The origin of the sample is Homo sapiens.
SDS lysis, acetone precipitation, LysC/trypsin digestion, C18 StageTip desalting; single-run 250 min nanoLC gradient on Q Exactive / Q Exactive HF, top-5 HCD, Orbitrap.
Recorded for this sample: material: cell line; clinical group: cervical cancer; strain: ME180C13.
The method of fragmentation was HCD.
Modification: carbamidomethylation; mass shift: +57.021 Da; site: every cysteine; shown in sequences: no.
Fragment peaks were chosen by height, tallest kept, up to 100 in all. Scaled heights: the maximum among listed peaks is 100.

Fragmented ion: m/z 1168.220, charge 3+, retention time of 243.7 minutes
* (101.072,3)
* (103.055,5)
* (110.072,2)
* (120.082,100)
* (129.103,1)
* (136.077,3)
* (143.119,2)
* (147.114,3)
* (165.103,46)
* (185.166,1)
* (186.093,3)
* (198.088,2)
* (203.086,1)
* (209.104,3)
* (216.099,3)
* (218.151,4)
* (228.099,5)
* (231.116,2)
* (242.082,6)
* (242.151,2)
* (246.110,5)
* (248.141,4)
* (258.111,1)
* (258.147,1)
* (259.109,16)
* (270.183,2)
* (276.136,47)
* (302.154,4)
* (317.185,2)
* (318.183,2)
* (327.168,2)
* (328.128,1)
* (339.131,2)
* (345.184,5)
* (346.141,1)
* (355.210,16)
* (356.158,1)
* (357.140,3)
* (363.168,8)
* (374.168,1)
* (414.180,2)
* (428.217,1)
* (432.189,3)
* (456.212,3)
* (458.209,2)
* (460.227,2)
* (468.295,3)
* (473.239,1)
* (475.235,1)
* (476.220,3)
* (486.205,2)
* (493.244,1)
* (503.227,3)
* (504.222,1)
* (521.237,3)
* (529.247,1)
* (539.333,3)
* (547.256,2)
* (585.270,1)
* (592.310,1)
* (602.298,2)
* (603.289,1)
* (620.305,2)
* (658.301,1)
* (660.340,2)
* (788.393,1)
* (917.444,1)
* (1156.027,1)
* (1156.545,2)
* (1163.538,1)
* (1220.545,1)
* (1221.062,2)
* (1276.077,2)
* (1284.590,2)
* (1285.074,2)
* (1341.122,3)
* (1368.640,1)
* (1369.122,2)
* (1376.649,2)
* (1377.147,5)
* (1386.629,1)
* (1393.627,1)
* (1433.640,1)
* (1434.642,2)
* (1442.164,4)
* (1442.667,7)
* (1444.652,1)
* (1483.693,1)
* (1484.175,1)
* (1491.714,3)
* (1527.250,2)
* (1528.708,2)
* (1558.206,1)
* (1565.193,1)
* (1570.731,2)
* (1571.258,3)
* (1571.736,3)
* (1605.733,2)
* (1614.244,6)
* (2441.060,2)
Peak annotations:
- Imm-Q, 101.072
- Imm-H, 110.072
- Imm-F, 120.082
- Imm-Y, 136.077
- int. QS-H2O, 198.088
- int. MA, 203.086
- y2-H2O, 209.104
- int. QS, 216.099
- int. SSA-H2O, 228.099
- int. VM, 231.116
- int. LQ, 242.151
- int. SSA, 246.110
- a2, 248.141
- int. SAV, 258.147
- b2-NH3, 259.109
- int. LVG, 270.183
- b2, 276.136
- int. AVM, 302.154
- int. GLF, 318.183
- b3-NH3, 346.141
- b3, 363.168
- int. QSSA, 374.168
- b4-H2O, 432.189
- b5-H2O, 503.227
- b5, 521.237
- a6, 592.310
- b6-H2O, 602.298
- b6-NH3, 603.289
- b6, 620.305
- b9-H2O, 917.444
- y20(2+), 1156.027
- y21(2+), 1220.545
- y22-NH3(2+), 1276.077
- y22(2+), 1284.590
- y23(2+), 1341.122
- y24(2+), 1376.649
- y24(2+) 13C, 1377.147
- y25-NH3(2+), 1433.640
- y25(2+), 1442.164
- y25(2+) 13C, 1442.667
- y26(2+), 1491.714
- y27(2+), 1527.250
- y28(2+), 1570.731
- y29-NH3(2+), 1605.733
- y29(2+), 1614.244
Assignment: FQSSAVMALQEACESYLVGLFEDTNLCVIHA (90%)
Mods: only the fixed ones | Elemental formula: C153H236N38O50S3 | Calculated mass: 3501.6255 Da | Cleavages seen: 10 of 30 | Protein's organism: Homo sapiens | Measured neutral mass: 3501.638 Da